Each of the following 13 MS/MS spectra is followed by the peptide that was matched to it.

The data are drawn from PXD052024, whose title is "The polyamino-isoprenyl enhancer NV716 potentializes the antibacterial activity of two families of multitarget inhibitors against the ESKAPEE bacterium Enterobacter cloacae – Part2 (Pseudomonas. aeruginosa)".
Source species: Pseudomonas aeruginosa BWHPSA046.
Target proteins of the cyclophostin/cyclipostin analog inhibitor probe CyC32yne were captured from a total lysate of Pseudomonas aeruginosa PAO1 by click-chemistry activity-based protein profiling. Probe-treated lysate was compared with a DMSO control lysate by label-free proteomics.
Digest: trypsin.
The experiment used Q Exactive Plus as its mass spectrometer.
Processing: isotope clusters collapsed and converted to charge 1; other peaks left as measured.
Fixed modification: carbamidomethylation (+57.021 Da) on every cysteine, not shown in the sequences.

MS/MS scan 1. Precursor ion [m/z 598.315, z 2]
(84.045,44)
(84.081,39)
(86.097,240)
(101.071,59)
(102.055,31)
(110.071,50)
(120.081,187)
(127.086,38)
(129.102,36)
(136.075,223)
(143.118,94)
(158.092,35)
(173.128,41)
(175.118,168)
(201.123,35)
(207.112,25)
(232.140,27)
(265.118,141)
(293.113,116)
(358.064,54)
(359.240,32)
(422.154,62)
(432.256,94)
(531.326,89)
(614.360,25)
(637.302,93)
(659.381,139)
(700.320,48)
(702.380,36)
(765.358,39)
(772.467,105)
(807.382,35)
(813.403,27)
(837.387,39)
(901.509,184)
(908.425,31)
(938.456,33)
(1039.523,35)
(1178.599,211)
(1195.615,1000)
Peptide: RFGEAFEALR, 90%
Fragment matches: 84.05: Imm-E-H2O, 86.10: Imm-L/I, 102.06: Imm-E, 120.08: Imm-F, 158.09: y1-NH3, 175.12: y1, 359.24: y3, 837.39: b7, 908.43: b8, 1039.52: y9, 1195.62: p

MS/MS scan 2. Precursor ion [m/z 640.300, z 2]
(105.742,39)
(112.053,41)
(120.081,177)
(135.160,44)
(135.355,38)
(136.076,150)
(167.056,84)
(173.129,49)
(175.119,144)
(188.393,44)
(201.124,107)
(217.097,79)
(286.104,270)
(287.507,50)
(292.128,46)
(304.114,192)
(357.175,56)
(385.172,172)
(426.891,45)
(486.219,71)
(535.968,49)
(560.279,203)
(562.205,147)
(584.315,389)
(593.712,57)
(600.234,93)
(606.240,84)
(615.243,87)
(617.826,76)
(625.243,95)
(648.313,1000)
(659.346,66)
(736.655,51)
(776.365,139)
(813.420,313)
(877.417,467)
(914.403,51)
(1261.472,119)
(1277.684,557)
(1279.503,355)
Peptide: SDTVTQPTAGM[+15.9949]R, 90%
Fragment matches: 175.12: y1, 286.10: b3-H2O, 304.11: b3, 385.17: b4-H2O, 486.22: b5-H2O, 584.32: y6-CH4SO, 648.31: y6, 776.37: y7, 813.42: y8-CH4SO, 877.42: y8

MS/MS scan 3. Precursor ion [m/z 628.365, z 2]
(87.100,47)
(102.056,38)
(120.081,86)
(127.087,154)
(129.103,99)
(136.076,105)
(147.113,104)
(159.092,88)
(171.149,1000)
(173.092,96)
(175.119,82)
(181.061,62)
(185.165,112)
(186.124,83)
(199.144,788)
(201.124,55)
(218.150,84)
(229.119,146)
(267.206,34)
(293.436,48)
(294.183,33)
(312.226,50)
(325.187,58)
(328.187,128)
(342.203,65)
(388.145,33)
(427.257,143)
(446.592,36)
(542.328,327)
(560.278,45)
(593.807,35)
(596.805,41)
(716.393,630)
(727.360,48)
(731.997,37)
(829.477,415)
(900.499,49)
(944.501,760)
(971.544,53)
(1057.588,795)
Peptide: VVIDLSSPNLAK, 99%
Fragment matches: 129.10: y1-H2O, 147.11: y1, 171.15: a2, 199.14: b2, 201.12: y2-NH3, 218.15: y2, 229.12: int. ID, 312.23: b3, 325.19: int. PNL, 328.19: int. VID, 342.20: int. IDL, 427.26: b4, 542.33: y5, 716.39: y7, 829.48: y8, 944.50: y9, 1057.59: y10

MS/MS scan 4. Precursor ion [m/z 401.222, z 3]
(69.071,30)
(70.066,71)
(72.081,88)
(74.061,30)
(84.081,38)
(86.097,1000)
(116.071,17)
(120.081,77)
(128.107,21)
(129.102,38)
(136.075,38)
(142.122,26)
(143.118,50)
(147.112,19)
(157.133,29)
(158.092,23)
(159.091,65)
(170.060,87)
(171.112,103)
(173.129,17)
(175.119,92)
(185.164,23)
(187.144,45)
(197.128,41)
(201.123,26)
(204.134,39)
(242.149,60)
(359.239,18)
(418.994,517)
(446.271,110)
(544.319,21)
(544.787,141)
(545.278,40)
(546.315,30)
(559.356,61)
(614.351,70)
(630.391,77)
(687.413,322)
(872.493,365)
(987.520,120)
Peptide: LTDLREELGR, 90%
Fragment matches: 74.06: Imm-T, 86.10: Imm-L/I, 143.12: int. LG-CO, 158.09: y1-NH3, 171.11: int. LG, 175.12: y1, 187.14: a2, 197.13: b2-H2O, 544.79: y9^2+, 872.49: y7, 987.52: y8

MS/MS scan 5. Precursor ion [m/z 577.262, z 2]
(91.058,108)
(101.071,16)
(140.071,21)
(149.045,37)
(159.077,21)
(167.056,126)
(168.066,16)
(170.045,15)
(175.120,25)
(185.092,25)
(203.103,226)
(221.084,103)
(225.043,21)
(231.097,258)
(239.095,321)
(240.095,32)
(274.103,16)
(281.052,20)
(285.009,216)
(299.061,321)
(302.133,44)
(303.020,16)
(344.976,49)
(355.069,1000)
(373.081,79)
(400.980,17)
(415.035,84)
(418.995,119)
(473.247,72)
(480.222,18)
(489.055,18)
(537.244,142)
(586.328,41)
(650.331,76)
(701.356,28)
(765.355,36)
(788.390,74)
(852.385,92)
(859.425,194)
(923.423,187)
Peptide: TEASDLGGTM[+15.9949]R, 99%
Fragment matches: 175.12: y1, 203.10: a2, 231.10: b2, 274.10: int. ASD, 302.13: b3, 473.25: y5-CH4SO, 480.22: y4, 537.24: y5, 586.33: y6-CH4SO, 650.33: y6, 701.36: y7-CH4SO, 765.36: y7, 788.39: y8-CH4SO, 852.39: y8, 859.43: y9-CH4SO, 923.42: y9

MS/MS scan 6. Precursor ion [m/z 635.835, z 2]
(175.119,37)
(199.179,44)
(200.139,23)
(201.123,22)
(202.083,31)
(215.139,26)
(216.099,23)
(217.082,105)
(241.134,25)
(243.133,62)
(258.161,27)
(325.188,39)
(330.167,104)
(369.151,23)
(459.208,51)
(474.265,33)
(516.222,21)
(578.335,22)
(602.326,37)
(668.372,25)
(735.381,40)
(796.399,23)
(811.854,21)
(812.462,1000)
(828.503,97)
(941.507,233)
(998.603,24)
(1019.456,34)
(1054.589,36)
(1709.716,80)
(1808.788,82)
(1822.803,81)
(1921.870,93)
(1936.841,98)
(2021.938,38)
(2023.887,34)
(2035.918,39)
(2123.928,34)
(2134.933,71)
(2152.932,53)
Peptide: TDIEPLQDLAR, 99%
Fragment matches: 175.12: y1, 215.14: int. IE-CO, 217.08: b2, 243.13: int. IE, 330.17: b3, 459.21: b4, 474.27: y4, 602.33: y5, 812.46: y7, 941.51: y8, 1054.59: y9

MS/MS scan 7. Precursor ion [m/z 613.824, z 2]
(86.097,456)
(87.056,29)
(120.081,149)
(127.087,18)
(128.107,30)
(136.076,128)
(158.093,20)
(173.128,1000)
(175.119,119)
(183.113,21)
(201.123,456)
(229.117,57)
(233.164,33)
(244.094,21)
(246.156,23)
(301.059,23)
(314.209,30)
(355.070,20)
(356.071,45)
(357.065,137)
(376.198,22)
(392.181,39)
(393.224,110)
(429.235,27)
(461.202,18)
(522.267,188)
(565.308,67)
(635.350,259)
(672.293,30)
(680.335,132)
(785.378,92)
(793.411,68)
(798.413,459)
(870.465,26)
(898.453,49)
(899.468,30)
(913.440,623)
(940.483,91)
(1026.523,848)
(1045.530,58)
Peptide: SILDYLEFAR, 99%
Fragment matches: 86.10: Imm-L/I, 120.08: Imm-F, 136.08: Imm-Y, 158.09: y1-NH3, 173.13: a2, 175.12: y1, 183.11: b2-H2O, 201.12: b2, 229.12: int. LD, 246.16: y2, 314.21: b3, 376.20: y3-NH3, 392.18: int. LDY, 393.22: y3, 429.24: b4, 522.27: y4, 635.35: y5, 798.41: y6, 913.44: y7, 1026.52: y8

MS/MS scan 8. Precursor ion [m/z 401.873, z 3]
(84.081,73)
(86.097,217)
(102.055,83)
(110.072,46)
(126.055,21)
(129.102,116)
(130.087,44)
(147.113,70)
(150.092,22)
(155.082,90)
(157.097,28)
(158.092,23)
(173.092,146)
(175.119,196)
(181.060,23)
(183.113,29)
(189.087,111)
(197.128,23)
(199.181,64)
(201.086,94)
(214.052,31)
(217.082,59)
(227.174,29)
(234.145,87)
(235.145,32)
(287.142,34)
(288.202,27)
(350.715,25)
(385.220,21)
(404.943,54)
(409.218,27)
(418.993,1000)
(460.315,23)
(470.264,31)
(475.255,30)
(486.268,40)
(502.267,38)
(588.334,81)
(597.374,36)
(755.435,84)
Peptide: AETM[+15.9949]SAHLISK, 99%
Fragment matches: 84.08: Imm-K-NH3, 86.10: Imm-L/I, 102.06: Imm-E, 110.07: Imm-H, 129.10: y1-H2O, 130.09: y1-NH3, 147.11: y1, 173.09: a2, 201.09: b2, 234.15: y2, 409.22: int. SAHL, 460.32: y4, 470.26: y9-CH4SO^2+, 502.27: y9^2+, 597.37: y5, 755.44: y7

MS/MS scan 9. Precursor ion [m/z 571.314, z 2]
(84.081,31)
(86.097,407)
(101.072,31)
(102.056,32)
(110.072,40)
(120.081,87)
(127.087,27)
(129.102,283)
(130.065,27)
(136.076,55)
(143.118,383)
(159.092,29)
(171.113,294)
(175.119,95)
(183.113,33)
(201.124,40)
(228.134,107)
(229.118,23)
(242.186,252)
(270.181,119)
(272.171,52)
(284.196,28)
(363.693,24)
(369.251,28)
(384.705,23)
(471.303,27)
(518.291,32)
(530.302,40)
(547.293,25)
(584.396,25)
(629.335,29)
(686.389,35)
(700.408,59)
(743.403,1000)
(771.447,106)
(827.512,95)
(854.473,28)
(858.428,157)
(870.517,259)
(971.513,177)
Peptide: AVLDPQTLER, 99%
Fragment matches: 86.10: Imm-L/I, 101.07: Imm-Q, 102.06: Imm-E, 143.12: a2, 171.11: b2, 175.12: y1, 201.12: int. LD-CO, 229.12: int. LD, 284.20: b3, 363.69: y6-NH3^2+, 518.29: y4, 743.40: y6, 858.43: y7, 971.51: y8

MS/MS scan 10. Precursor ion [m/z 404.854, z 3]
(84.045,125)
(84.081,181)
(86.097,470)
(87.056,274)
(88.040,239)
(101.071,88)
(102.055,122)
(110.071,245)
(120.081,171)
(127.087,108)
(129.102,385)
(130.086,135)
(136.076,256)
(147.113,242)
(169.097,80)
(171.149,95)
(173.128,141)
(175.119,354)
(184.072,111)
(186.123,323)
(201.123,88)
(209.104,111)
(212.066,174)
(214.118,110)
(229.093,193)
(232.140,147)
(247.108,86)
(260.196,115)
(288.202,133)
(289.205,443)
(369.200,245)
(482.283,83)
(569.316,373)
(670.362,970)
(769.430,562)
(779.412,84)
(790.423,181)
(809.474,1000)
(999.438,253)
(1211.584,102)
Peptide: NVDGHDADEIK, 90%
Fragment matches: 84.05: Imm-E-H2O, 84.08: Imm-K-NH3, 86.10: Imm-L/I, 87.06: a1, 88.04: Imm-D, 102.06: Imm-E, 110.07: Imm-H, 129.10: y1-H2O, 130.09: y1-NH3, 147.11: y1, 186.12: a2, 214.12: b2, 260.20: y2, 999.44: y9

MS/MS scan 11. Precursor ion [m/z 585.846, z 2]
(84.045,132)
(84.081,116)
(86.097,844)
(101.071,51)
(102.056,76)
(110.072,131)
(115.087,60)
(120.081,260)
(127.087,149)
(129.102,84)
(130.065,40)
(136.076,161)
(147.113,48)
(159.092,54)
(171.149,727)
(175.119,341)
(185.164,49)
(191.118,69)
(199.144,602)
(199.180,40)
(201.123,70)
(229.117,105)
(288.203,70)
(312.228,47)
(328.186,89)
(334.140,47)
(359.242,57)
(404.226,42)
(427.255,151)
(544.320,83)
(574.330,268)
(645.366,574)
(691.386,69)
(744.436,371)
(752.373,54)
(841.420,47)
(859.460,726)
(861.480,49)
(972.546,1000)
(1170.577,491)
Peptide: VVIDVASQAIR, 99%
Fragment matches: 84.05: Imm-Q-NH3, 86.10: Imm-L/I, 101.07: Imm-Q, 171.15: a2, 175.12: y1, 199.14: b2, 201.12: int. ID-CO, 229.12: int. ID, 288.20: y2, 312.23: b3, 328.19: int. VID, 359.24: y3, 427.26: b4, 574.33: y5, 645.37: y6, 744.44: y7, 859.46: y8, 972.55: y9

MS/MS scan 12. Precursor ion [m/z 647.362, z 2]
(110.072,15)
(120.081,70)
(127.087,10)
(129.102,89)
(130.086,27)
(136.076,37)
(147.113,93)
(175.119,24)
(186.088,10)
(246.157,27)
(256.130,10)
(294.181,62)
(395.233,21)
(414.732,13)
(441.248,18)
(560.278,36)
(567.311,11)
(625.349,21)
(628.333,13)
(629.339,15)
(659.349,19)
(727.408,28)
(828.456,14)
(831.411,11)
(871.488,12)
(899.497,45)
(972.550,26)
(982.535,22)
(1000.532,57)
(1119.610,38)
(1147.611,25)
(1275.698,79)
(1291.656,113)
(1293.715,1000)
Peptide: RLTEQVTATFK, 99%
Fragment matches: 120.08: Imm-F, 129.10: y1-H2O, 130.09: y1-NH3, 147.11: y1, 294.18: y2, 395.23: y3, 414.73: b7^2+, 441.25: b8-H2O^2+, 567.31: y5, 628.33: b5, 727.41: b6, 828.46: b7, 899.50: b8, 972.55: a9, 982.54: b9-H2O, 1000.53: b9, 1119.61: y10-H2O, 1147.61: b10, 1293.72: p

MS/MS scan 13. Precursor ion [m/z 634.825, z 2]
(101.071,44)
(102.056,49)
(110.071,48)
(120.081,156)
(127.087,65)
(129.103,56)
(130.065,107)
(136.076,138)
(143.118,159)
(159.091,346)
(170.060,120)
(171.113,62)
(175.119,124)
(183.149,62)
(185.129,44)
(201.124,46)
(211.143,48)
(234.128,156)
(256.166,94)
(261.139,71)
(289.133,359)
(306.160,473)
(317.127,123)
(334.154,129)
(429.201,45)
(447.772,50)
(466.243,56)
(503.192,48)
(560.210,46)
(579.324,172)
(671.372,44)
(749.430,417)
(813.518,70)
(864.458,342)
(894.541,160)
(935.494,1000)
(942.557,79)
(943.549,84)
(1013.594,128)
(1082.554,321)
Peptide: WFADGLIQYR, 99%
Fragment matches: 101.07: Imm-Q, 120.08: Imm-F, 136.08: Imm-Y, 143.12: int. GL-CO, 159.09: Imm-W, 171.11: int. GL, 175.12: y1, 306.16: a2, 334.15: b2, 466.24: y3, 579.32: y4, 749.43: y6, 864.46: y7, 935.49: y8, 1082.55: y9